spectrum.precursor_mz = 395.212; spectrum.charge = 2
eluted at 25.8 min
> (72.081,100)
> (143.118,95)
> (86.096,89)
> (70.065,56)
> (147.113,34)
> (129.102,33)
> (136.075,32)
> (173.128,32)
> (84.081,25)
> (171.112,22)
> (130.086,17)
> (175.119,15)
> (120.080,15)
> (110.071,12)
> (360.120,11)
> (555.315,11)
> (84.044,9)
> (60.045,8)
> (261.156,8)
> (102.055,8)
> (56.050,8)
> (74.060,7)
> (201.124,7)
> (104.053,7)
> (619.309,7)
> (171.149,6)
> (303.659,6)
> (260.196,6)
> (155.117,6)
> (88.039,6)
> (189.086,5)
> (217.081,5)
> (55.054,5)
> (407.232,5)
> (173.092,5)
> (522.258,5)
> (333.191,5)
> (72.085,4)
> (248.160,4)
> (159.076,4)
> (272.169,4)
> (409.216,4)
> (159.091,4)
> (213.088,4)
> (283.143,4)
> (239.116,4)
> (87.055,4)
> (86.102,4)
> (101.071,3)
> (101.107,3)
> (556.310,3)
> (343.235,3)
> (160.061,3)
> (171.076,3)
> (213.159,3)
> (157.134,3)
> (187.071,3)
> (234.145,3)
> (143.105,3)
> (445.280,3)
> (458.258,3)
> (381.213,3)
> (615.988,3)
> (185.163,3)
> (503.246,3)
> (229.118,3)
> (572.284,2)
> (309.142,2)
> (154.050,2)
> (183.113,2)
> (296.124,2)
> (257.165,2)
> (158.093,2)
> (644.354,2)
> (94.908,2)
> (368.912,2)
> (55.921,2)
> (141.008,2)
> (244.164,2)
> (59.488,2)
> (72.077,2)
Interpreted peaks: y1+ +K at 147.11, y2+ +L at 260.20, y3+ +M(+15.99) at 407.23, y4+ +D at 522.26, y5+ +P at 619.31, b2+ +AV at 171.11, y1-H2O+ at 129.10, y1-NH3+ at 130.09, y3-CH4SO+ at 343.24, y4-CH4SO+ at 458.26, y5-CH4SO+ at 555.32, a2+ at 143.12, int. PD at 213.09, int. PDM(+15.99) at 360.12, imm(P) at 70.07, imm(V) at 72.08, imm(K-NH3) at 84.08, imm(L/I) at 86.10, imm(D) at 88.04, imm(K) at 101.11, imm(M) at 104.05
Call: AVPDM(+15.99)LK
Est. probability: 98%
Close rivals: nothing close
Modifications: oxidation on M5; Elemental formula: C34H60N8O11S; Intensity explained: 63%; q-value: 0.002; Protein: Tudor and KH domain-containing protein (TDRKH, Q9Y2W6); Residues: 504-510

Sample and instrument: The study covers Caenorhabditis elegans and Homo sapiens. Enzyme: trypsin. These are HCD spectra acquired on Q Exactive HF.